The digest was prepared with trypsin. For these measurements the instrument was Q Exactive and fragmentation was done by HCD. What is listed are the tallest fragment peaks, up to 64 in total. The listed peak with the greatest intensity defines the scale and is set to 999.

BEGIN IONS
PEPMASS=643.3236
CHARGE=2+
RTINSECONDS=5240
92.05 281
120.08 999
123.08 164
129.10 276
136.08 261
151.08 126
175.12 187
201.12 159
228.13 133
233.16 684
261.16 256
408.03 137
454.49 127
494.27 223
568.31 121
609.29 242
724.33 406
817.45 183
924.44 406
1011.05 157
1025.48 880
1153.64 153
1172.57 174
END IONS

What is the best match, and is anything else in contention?
LFTSLDDATFR
Match probability: 99%

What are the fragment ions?
175.12 [y1]; 494.27 [y4]; 609.29 [y5]; 724.33 [y6]; 924.44 [y8]; 1025.48 [y9]; 1172.57 [y10]; 261.16 [b2]; 233.16 [a2]; 201.12 [SL internal]; 120.08 [immonium F]

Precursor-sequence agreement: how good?
Theoretical m/z 643.3248; mass error -1.8 ppm.

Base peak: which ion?
The identity of the m/z 120.08 peak is immonium F: the immonium ion of phenylalanine.